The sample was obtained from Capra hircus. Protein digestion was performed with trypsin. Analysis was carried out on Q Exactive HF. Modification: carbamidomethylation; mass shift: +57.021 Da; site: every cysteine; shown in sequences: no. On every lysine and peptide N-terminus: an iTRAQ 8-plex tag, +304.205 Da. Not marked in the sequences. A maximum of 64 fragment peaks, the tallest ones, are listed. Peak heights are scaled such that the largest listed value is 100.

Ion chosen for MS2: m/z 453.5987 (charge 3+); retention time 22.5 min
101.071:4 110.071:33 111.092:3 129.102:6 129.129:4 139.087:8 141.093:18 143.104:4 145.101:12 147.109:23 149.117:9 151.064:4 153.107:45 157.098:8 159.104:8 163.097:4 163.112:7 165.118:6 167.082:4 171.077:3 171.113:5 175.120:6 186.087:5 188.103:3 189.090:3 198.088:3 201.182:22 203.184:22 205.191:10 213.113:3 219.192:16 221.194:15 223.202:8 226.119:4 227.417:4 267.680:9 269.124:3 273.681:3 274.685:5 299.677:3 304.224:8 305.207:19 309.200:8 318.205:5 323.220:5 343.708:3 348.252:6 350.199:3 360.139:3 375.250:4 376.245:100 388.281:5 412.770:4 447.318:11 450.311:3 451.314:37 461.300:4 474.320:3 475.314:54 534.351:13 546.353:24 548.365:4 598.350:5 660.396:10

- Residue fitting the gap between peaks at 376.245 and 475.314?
  Difference 99.069, in line with valine (V) (residue mass 99.068).

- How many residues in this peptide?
  7 amino acid residues.

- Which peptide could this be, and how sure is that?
  AVANTM[+15.9949]K
Est. probability: 98%
Other contenders: none in contention

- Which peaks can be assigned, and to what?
  - 451.314: y1
- 598.350: y2
- 299.677: y2²⁺
- 350.199: y3²⁺
- 376.245: b1
- 475.314: b2
- 546.353: b3
- 660.396: b4
- 534.351: y2-CH4SO
- 267.680: y2-CH4SO²⁺
- 318.205: y3-CH4SO²⁺
- 348.252: a1
- 447.318: a2
- 305.207: intact tag

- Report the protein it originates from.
  T-complex protein 1 subunit epsilon (CCT5, A0A452F3U3), residues 43 to 49; the same sequence is also encoded elsewhere (other genes: 1).